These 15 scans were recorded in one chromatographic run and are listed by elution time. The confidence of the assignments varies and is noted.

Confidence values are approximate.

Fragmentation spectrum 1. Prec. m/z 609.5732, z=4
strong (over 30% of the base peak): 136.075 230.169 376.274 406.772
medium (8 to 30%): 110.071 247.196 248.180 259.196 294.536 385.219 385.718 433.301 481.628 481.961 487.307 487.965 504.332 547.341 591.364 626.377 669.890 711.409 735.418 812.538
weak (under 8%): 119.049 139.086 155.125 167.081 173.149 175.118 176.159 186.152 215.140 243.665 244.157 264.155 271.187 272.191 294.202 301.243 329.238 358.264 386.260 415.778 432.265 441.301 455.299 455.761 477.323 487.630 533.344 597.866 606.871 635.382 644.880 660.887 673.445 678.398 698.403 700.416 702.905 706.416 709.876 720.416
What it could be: {"[+229.1629]-VGK[+229.1629]S[+79.9663]PPSTGSTYGSSQK[+229.1629]": 0.99}
Modified residues: a TMT 6/10/11-plex tag on the N-terminus, a TMT 6/10/11-plex tag on K3, phosphorylation on S4 and a TMT 6/10/11-plex tag on K17; Molecular formula: C94[13C]12H175N23[15N]3O36P; Error: -3.1 ppm; Bonds covered: 8 of 16
Interpreted peaks:
- 230.169: whole tag
- 136.075: immonium Y
- 376.274: y1
- 406.772: b4-H3PO4 2+
- 504.332: y2
- 735.418: y5
- 812.538: b4-H3PO4
- 487.307: y2-NH3
- 591.364: y3
- 547.341: b7-H3PO4 2+
- 669.890: b10-H3PO4 2+
- 626.377: b9-H3PO4 2+
- 720.416: b11-H3PO4 2+
- 244.157: y2-NH3 2+
- 678.398: y4
- 386.260: b2
- 709.876: b10-H2O 2+
- 597.866: b8-H3PO4 2+
- 455.761: b4 2+
- 329.238: b1
- 301.243: a1
- 455.299: b5-H3PO4 2+
- 358.264: a2

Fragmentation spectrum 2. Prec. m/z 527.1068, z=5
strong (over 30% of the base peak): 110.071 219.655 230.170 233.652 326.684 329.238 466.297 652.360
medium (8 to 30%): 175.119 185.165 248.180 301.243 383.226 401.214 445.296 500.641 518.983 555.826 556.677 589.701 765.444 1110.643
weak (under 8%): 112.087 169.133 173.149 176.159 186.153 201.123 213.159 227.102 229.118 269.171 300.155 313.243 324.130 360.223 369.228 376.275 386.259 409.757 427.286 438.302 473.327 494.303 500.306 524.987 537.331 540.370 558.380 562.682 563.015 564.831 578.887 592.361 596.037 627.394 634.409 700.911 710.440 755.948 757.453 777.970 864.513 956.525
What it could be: {"[+229.1629]-VHADLVISK[+229.1629]PVSK[+229.1629]S[+79.9663]PER with an M+2 precursor": 0.80, "[+229.1629]-VHADLVISK[+229.1629]PVS[+79.9663]K[+229.1629]SPER with an M+2 precursor": 0.15}
These differ only in where the modification sits.
Interpreted peaks (first sequence):
- 326.684: b4 2+
- 230.170: whole tag
- 110.071: immonium H
- 233.652: b2 2+
- 329.238: b1
- 652.360: b4
- 466.297: b2
- 175.119: y1
- 555.826: y8-H3PO4 2+
- 401.214: y3
- 301.243: a1
- 445.296: int. SK[+229.1629]
- 383.226: b5 2+
- 765.444: b5
- 185.165: int. LV-CO
- 1110.643: y8-H3PO4
- 201.123: int. IS
- 269.171: b3 2+
- 558.380: int. ISK[+229.1629]
- 427.286: int. SK[+229.1629]-H2O
- 438.302: a2
- 229.118: int. DL
- 777.970: y10-H3PO4 2+
- 540.370: int. ISK[+229.1629]-H2O
- 300.155: int. ADL
- 537.331: b3
- 213.159: int. LV
- 112.087: immonium R-NH3
- 324.130: int. HAD
- 864.513: b6
- 227.102: int. PE

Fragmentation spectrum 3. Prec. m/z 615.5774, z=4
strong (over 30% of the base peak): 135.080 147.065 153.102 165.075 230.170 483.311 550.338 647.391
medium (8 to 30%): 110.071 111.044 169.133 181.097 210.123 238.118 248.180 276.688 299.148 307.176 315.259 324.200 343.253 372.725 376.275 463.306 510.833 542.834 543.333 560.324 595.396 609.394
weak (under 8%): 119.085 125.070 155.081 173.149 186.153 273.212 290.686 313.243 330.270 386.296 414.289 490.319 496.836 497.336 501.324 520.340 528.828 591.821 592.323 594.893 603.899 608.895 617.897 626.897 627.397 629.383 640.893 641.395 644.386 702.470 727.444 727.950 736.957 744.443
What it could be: {"[+229.1629]-LAS[+79.9663]PM[+15.9949]K[+229.1629]PVPGT[+79.9663]PPSSK[+229.1629] with an M+2 precursor": 0.99}
Modified residues: a TMT 6/10/11-plex tag on the N-terminus, phosphorylation on S3, oxidation on M5, a TMT 6/10/11-plex tag on K6, phosphorylation on T11 and a TMT 6/10/11-plex tag on K16; Molecular formula: C95[13C]12H182N21[15N]3O34P2S; Bonds covered: 8 of 15
Interpreted peaks:
- 230.170: whole tag
- 647.391: y4
- 483.311: b3-H3PO4
- 550.338: y3
- 376.275: y1
- 463.306: y2
- 543.333: b6-H3PO4 2+ M+1
- 372.725: y5 2+
- 343.253: b1
- 315.259: a1
- 324.200: y4 2+
- 542.834: b6-H3PO4 2+
- 641.395: b8-H3PO4 2+ M+1
- 744.443: y5
- 414.289: b2
- 592.323: b6 2+ M+1
- 629.383: y4-H2O
- 640.893: b8-H3PO4 2+
- 591.821: b6 2+
- 386.296: a2

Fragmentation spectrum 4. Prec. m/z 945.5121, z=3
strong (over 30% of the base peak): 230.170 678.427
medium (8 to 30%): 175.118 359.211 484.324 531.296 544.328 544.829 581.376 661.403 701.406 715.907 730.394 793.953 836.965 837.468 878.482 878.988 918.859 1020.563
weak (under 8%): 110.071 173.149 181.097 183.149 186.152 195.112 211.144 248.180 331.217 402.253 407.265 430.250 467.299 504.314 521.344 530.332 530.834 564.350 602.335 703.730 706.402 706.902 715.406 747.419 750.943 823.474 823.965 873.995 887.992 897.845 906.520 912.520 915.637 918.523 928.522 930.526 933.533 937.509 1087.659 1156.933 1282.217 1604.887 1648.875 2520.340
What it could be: {"[+229.1629]-EATAQK[+229.1629]PTGSVGST[+79.9663]VTTPPPLVR with an M+2 precursor": 0.50, "[+229.1629]-EATAQK[+229.1629]PTGSVGSTVTT[+79.9663]PPPLVR with an M+2 precursor": 0.25, "[+229.1629]-EATAQK[+229.1629]PTGSVGS[+79.9663]TVTTPPPLVR with an M+2 precursor": 0.10, "[+229.1629]-EATAQK[+229.1629]PTGSVGSTVT[+79.9663]TPPPLVR with an M+2 precursor": 0.10}
These differ only in where the modification sits.
Interpreted peaks (first sequence):
- 678.427: y6
- 230.170: whole tag
- 175.118: y1
- 359.211: b1
- 544.829: b6 2+ M+1
- 581.376: y5
- 544.328: b6 2+
- 878.988: b14-H3PO4 2+ M+1
- 715.907: b10 2+ M+1
- 837.468: b13 2+ M+1
- 878.482: b14-H3PO4 2+
- 484.324: y4
- 730.394: b5
- 836.965: b13 2+
- 661.403: y6-NH3
- 531.296: b3
- 430.250: b2
- 564.350: y5-NH3
- 602.335: b4
- 715.406: b10 2+
- 331.217: a1
- 407.265: int. PPLV
- 195.112: int. PP
- 1087.659: b6
- 402.253: a2
- 211.144: int. PL
- 504.314: int. PPPLV
- 467.299: y4-NH3
- 706.902: b10-H2O 2+ M+1
- 183.149: int. PL-CO
- 706.402: b10-H2O 2+

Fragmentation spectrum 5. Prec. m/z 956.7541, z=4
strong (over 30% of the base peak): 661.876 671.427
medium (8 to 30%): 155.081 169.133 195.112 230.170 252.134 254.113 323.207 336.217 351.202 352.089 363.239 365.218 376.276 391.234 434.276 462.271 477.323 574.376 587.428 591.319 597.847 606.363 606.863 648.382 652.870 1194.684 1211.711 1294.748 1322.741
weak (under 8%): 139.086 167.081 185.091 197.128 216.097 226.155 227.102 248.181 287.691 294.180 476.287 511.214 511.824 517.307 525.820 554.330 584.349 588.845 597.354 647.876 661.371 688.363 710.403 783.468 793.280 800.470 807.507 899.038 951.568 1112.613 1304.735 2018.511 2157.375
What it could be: {"[+229.1629]-K[+229.1629]YGGSVGSQPPPVAPEPGPVPSS[+79.9663]PSQEPPTK[+229.1629] with an M+1 precursor": 0.90, "[+229.1629]-K[+229.1629]YGGSVGSQPPPVAPEPGPVPS[+79.9663]SPSQEPPTK[+229.1629] with an M+1 precursor": 0.05}
These differ only in where the modification sits.
Modified residues: a TMT 6/10/11-plex tag on the N-terminus, a TMT 6/10/11-plex tag on K1, phosphorylation on S23 and a TMT 6/10/11-plex tag on K31; Molecular formula: C160[13C]12H272N38[15N]3O54P; Bonds covered: 14 of 30
Interpreted peaks (first sequence):
- 671.427: y4
- 661.876: b9 2+
- 1322.741: b9
- 574.376: y3
- 351.202: int. PGPV
- 169.133: int. PV-CO
- 230.170: whole tag
- 336.217: y4 2+
- 155.081: int. PG
- 391.234: int. PPPV
- 1294.748: a9
- 462.271: int. PPPVA
- 652.870: b9-H2O 2+
- 365.218: int. PPVA
- 477.323: y2
- 587.428: b1
- 376.276: y1
- 597.847: b8 2+
- 1194.684: b8
- 195.112: int. PP
- 252.134: int. PGP
- 352.089: int. PSS[+79.9663]
- 591.319: y9-H3PO4 2+
- 476.287: b5 2+
- 227.102: int. PE
- 800.470: y5
- 197.128: int. PV
- 1112.613: y8
- 525.820: b6 2+
- 1304.735: b9-H2O
- 554.330: b7 2+
- 951.568: b5
- 588.845: b8-H2O 2+
- 294.180: int. PPV
- 287.691: y3 2+
- 517.307: b6-NH3 2+
- 185.091: int. PS
- 710.403: b10 2+
- 167.081: int. PS-H2O
- 807.507: b3
- 216.097: int. SQ

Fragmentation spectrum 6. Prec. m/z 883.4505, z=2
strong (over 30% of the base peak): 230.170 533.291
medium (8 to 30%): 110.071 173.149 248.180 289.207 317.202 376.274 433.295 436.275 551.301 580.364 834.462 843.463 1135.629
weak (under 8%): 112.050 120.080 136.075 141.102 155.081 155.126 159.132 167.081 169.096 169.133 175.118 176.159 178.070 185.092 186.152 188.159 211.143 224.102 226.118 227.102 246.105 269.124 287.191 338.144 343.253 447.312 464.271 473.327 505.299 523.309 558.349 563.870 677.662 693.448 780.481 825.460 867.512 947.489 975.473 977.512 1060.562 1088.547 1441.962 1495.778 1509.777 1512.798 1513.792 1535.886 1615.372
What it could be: {"[+229.1629]-SFS[+79.9663]PGNSSLFGK[+229.1629]": 0.99}
Modified residues: a TMT 6/10/11-plex tag on the N-terminus, phosphorylation on S3 and a TMT 6/10/11-plex tag on K12; Molecular formula: C71[13C]8H123N16[15N]2O25P; Error: +0.6 ppm; Bonds covered: 9 of 11
Interpreted peaks:
- 230.170: whole tag
- 533.291: b3-H3PO4
- 834.462: parent-H3PO4 2+
- 376.274: y1
- 433.295: y2
- 317.202: b1
- 580.364: y3
- 1135.629: y9
- 289.207: a1
- 436.275: a2
- 780.481: y5
- 120.080: immonium F
- 693.448: y4
- 867.512: y6
- 464.271: b2
- 1088.547: b9-H3PO4
- 975.473: b8-H3PO4
- 269.124: int. PGN
- 155.081: int. PG

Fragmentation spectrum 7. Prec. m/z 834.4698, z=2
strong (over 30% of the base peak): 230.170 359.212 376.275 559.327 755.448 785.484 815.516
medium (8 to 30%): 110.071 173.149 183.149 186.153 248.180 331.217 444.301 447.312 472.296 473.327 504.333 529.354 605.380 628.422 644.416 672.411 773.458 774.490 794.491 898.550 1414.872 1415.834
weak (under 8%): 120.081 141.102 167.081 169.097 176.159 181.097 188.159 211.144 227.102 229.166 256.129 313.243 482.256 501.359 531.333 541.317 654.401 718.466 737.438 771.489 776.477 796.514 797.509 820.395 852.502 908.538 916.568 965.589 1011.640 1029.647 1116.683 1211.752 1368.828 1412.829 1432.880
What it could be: {"[+229.1629]-ELSLT[+79.9663]PITGAK[+229.1629]": 0.99}
Modified residues: a TMT 6/10/11-plex tag on the N-terminus, phosphorylation on T5 and a TMT 6/10/11-plex tag on K11; Molecular formula: C66[13C]8H129N14[15N]2O24P; Error: -3.7 ppm; Bonds covered: 10 of 10
Interpreted peaks:
- 230.170: whole tag
- 755.448: b5-H3PO4
- 815.516: y6
- 359.212: b1
- 785.484: parent-H3PO4 2+
- 559.327: b3
- 376.275: y1
- 472.296: b2
- 605.380: y4
- 504.333: y3
- 331.217: a1
- 672.411: b4
- 183.149: int. PI-CO
- 444.301: a2
- 447.312: y2
- 898.550: y7-H3PO4
- 644.416: a4
- 541.317: b3-H2O
- 718.466: y5
- 654.401: b4-H2O
- 531.333: a3
- 797.509: y6-H2O
- 1011.640: y8-H3PO4
- 211.144: int. PI
- 1211.752: y10-H3PO4
- 965.589: b7-H3PO4
- 852.502: b6-H3PO4

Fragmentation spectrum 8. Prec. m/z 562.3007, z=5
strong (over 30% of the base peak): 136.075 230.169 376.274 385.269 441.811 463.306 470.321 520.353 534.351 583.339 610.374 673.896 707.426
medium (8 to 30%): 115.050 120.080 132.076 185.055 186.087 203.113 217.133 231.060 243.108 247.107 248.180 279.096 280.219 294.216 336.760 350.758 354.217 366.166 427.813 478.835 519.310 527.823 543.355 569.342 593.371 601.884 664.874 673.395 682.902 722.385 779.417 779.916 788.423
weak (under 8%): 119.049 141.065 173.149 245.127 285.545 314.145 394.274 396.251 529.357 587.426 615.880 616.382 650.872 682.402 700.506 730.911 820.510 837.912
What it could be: {"[+229.1629]-K[+229.1629]LS[+79.9663]LGQYDN[+0.9840]DAGGQLPFSK[+229.1629] with an M+1 precursor": 0.80, "[+229.1629]-K[+229.1629]LS[+79.9663]LGQYDNDAGGQLPFSK[+229.1629] with an M+2 precursor": 0.05}
Deamidation and a 13C precursor both add about 1 Da.
Interpreted peaks (first sequence):
- 707.426: y4
- 463.306: y2
- 136.075: immonium Y
- 534.351: b6-H3PO4 2+
- 610.374: y3
- 230.169: whole tag
- 470.321: b5-H3PO4 2+
- 385.269: b3-H3PO4 2+
- 376.274: y1
- 441.811: b4-H3PO4 2+
- 673.896: b8-H3PO4 2+ M+1
- 583.339: b6 2+
- 120.080: immonium F
- 217.133: int. PF-CO
- 673.395: b8-H3PO4 2+
- 186.087: int. GQ
- 243.108: int. GGQ
- 115.050: int. GG
- 788.423: b10-H3PO4 2+
- 354.217: y4 2+
- 519.310: b5 2+
- 231.060: int. DN[+0.9840]
- 294.216: b1 2+
- 664.874: b7 2+
- 350.758: b2 2+
- 279.096: int. YD
- 722.385: b8 2+
- 616.382: b7-H3PO4 2+ M+1
- 587.426: b1
- 730.911: b9-H3PO4 2+
- 615.880: b7-H3PO4 2+
- 245.127: int. PF
- 314.145: int. AGGQ
- 820.510: y5
- 700.506: b2

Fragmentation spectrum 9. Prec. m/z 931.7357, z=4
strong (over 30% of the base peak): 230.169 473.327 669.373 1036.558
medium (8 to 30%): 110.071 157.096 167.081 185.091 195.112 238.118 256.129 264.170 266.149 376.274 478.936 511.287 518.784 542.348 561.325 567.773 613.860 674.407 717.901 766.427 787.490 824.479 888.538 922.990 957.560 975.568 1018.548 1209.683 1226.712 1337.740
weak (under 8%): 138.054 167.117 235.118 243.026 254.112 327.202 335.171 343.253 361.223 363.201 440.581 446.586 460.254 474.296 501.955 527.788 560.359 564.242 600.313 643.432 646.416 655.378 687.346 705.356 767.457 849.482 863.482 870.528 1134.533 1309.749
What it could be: {"[+229.1629]-LMSLLTSPHQPPPPPPAS[+79.9663]ASPSAVPN[+0.9840]GPQSPK[+229.1629]": 0.50, "[+229.1629]-LMSLLTSPHQPPPPPPASASPSAVPNGPQS[+79.9663]PK[+229.1629] with an M+1 precursor": 0.25, "[+229.1629]-LMSLLTSPHQPPPPPPASAS[+79.9663]PSAVPNGPQSPK[+229.1629] with an M+1 precursor": 0.10, "another sequence or form": 0.15}
Interpreted peaks (first sequence):
- 669.373: b10 2+
- 473.327: y2
- 230.169: whole tag
- 1036.558: y8-H2O
- 824.479: y6-H2O
- 518.784: y8-H2O 2+
- 167.081: int. SP-H2O
- 674.407: b4
- 1337.740: b10
- 717.901: b11 2+
- 975.568: b7
- 238.118: int. ASP-H2O
- 787.490: b5
- 256.129: int. ASP
- 957.560: b7-H2O
- 376.274: y1
- 888.538: b6
- 185.091: int. SP
- 542.348: y3-H2O
- 561.325: b3
- 1209.683: b9
- 766.427: b12 2+
- 195.112: int. PP
- 110.071: immonium H
- 266.149: int. PPA
- 157.096: int. SP-CO
- 167.117: int. PP-CO
- 460.254: int. PPPPA
- 527.788: y8 2+
- 363.201: int. PPPA
- 343.253: b1
- 767.457: y5-H2O
- 646.416: a4
- 235.118: int. PH
- 1309.749: a10
- 560.359: y3
- 474.296: b2
- 863.482: b14 2+
- 870.528: b6-H2O

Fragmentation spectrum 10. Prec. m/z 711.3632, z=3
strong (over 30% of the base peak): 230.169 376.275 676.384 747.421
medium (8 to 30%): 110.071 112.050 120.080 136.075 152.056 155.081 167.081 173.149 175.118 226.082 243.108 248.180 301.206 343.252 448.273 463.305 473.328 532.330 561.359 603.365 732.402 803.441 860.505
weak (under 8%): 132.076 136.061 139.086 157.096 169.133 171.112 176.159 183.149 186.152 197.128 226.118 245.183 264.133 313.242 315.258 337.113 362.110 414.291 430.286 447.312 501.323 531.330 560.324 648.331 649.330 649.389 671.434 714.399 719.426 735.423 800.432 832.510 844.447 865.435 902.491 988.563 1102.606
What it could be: {"[+229.1629]-AFLDALQNQAEAS[+79.9663]SK[+229.1629] with an M+1 precursor": 0.85, "[+229.1629]-AFLDALQNQ[+0.9840]AEAS[+79.9663]SK[+229.1629]": 0.05}
Deamidation and a 13C precursor both add about 1 Da.
Modified residues: a TMT 6/10/11-plex tag on the N-terminus, phosphorylation on S13 and a TMT 6/10/11-plex tag on K15; Molecular formula: C84[13C]8H150N21[15N]2O32P; Bonds covered: 10 of 14
Interpreted peaks (first sequence):
- 230.169: whole tag
- 676.384: b4
- 747.421: b5
- 376.275: y1
- 603.365: y4-H3PO4
- 860.505: b6
- 803.441: y6-H3PO4
- 448.273: b2
- 732.402: y5-H3PO4
- 120.080: immonium F
- 463.305: y2
- 532.330: y3-H3PO4
- 243.108: int. QN
- 301.206: b1
- 561.359: b3
- 719.426: a5
- 988.563: b7
- 832.510: a6
- 1102.606: b8

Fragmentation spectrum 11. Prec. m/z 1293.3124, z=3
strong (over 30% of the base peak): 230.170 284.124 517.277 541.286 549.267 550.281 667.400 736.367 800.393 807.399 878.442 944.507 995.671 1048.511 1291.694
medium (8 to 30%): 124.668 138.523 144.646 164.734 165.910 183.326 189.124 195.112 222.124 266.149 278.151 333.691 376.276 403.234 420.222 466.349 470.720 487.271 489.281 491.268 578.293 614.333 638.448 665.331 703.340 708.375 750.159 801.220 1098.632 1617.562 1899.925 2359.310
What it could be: {"[+229.1629]-SSSSSAAAST[+79.9663]PPPGPPAPADPLGYLPLHGGYQYK[+229.1629] with an M+1 precursor": 0.70, "[+229.1629]-SSSSSAAAS[+79.9663]TPPPGPPAPADPLGYLPLHGGYQYK[+229.1629] with an M+1 precursor": 0.15, "another sequence or form": 0.15}
These differ only in where the modification sits.
Interpreted peaks (first sequence):
- 807.399: b7
- 878.442: b8
- 1048.511: b10-H3PO4
- 1291.694: y9
- 230.170: whole tag
- 736.367: b6
- 944.507: y6
- 667.400: y3
- 549.267: int. PPAPAD
- 517.277: int. PPGPPA
- 284.124: int. PAD
- 541.286: y7 2+
- 708.375: a6
- 266.149: int. PPA
- 420.222: int. PGPPA
- 376.276: y1
- 665.331: b5
- 491.268: b3
- 578.293: b4

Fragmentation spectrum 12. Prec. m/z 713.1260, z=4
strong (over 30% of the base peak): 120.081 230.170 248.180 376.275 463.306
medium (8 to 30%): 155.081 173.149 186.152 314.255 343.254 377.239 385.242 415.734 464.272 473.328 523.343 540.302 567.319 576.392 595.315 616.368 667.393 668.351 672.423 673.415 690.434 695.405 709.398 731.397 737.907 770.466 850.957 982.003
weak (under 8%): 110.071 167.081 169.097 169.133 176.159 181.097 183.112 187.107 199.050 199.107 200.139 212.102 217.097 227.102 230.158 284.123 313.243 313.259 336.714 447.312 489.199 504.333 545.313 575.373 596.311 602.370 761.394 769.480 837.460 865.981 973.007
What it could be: {"[+229.1629]-FSMPS[+79.9663]LK[+229.1629]GEGPEFDVNLSK[+229.1629]": 0.90}
Modified residues: a TMT 6/10/11-plex tag on the N-terminus, phosphorylation on S5, a TMT 6/10/11-plex tag on K7 and a TMT 6/10/11-plex tag on K19; Molecular formula: C117[13C]12H205N25[15N]3O39PS; Error: +2.0 ppm; Bonds covered: 7 of 18
Interpreted peaks:
- 230.170: whole tag
- 463.306: y2
- 120.081: immonium F
- 376.275: y1
- 709.398: b9-H3PO4 2+
- 737.907: b10-H3PO4 2+
- 690.434: y4
- 616.368: b7-H3PO4 2+
- 982.003: b14-H3PO4 2+
- 595.315: b3
- 576.392: y3
- 464.272: b2
- 377.239: b1
- 155.081: int. GP
- 850.957: b12-H3PO4 2+
- 672.423: y4-H2O
- 673.415: y4-NH3
- 567.319: a3
- 227.102: int. PE
- 284.123: int. EGP
- 336.714: y4-H2O 2+
- 489.199: int. PEFD
- 199.107: int. PE-CO
- 761.394: b5-H3PO4

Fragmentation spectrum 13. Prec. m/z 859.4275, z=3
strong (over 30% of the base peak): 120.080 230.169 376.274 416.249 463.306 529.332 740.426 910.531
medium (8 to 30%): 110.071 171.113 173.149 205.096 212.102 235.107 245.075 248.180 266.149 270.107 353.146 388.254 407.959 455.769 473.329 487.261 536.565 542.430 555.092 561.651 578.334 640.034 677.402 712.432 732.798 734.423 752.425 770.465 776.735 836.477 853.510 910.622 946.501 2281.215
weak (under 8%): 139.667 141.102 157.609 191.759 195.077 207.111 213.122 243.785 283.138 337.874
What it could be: {"[+229.1629]-WLPNIGFS[+79.9663]SSVDETGVDSK[+229.1629]": 0.30, "[+229.1629]-WLPNIGFSS[+79.9663]SVDETGVDSK[+229.1629]": 0.25, "[+229.1629]-WLPNIGFSSSVDET[+79.9663]GVDSK[+229.1629]": 0.20, "[+229.1629]-WLPNIGFSSS[+79.9663]VDETGVDSK[+229.1629]": 0.20}
These differ only in where the modification sits.
Interpreted peaks (first sequence):
- 230.169: whole tag
- 529.332: b2
- 120.080: immonium F
- 463.306: y2
- 740.426: b4
- 416.249: b1
- 376.274: y1
- 910.531: b6
- 734.423: y5
- 578.334: y3
- 712.432: a4
- 853.510: b5
- 212.102: int. PN
- 388.254: a1
- 946.501: y7-H2O
- 677.402: y4
- 205.096: int. GF
- 836.477: b5-NH3
- 245.075: int. DE
- 171.113: int. IG

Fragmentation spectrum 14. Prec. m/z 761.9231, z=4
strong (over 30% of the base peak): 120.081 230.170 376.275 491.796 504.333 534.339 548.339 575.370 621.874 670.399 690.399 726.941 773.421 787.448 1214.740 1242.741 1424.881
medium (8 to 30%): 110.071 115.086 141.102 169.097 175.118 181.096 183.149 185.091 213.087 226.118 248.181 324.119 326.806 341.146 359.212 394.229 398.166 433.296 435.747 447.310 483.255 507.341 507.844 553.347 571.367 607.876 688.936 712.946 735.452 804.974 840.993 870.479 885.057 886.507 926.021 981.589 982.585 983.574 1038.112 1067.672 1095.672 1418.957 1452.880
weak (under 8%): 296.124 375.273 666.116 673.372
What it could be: {"[+229.1629]-ERPISLGIFPLPAGDGLLT[+79.9663]PDAQK[+229.1629] with an M+1 precursor": 0.99}
Modified residues: a TMT 6/10/11-plex tag on the N-terminus, phosphorylation on T19 and a TMT 6/10/11-plex tag on K24; Molecular formula: C130[13C]8H226N31[15N]2O41P; Bonds covered: 11 of 23
Interpreted peaks:
- 230.170: whole tag
- 621.874: b9 2+
- 575.370: y3
- 376.275: y1
- 120.081: immonium F
- 787.448: y5
- 726.941: b11 2+
- 548.339: b8 2+
- 1242.741: b9
- 504.333: y2
- 1424.881: a11
- 491.796: b7 2+
- 670.399: b10 2+
- 690.399: y4
- 1214.740: a9
- 341.146: int. PAGD
- 1095.672: b8
- 169.097: int. PA
- 983.574: y7-H3PO4
- 141.102: int. PA-CO
- 1067.672: a8
- 982.585: b7
- 213.087: int. PD
- 435.747: y6-H3PO4 2+
- 870.479: y6-H3PO4
- 1452.880: b11
- 226.118: int. PAG
- 185.091: int. PD-CO
- 398.166: int. PAGDG
- 359.212: b1
- 394.229: y5 2+
- 926.021: y16-H3PO4 2+
- 673.372: y4-NH3

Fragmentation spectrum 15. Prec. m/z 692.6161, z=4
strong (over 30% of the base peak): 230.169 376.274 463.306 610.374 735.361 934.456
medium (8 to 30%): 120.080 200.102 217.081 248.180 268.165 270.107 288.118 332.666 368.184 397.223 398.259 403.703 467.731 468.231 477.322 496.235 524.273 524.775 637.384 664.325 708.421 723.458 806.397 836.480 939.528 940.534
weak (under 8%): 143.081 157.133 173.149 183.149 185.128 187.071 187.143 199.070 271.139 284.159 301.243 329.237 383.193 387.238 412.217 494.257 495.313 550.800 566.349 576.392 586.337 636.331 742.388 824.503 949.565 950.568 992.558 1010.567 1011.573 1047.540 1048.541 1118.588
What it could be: {"[+229.1629]-DLQSS[+79.9663]PPSLPLGFLGEGDAVTK[+229.1629] with an M+1 precursor": 0.50, "[+229.1629]-DLQS[+79.9663]SPPSLPLGFLGEGDAVTK[+229.1629] with an M+1 precursor": 0.15, "another sequence or form": 0.35}
These differ only in where the modification sits.
Interpreted peaks (first sequence):
- 376.274: y1
- 230.169: whole tag
- 477.322: y2
- 120.080: immonium F
- 742.388: b5-H3PO4
- 586.337: b3
- 576.392: y3
- 1047.540: y18 2+

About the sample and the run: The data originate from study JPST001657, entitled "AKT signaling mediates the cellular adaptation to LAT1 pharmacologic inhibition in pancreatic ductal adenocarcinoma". The sample originates from Homo sapiens. Digestion enzyme: trypsin. Mass spectrometer used: Q Exactive.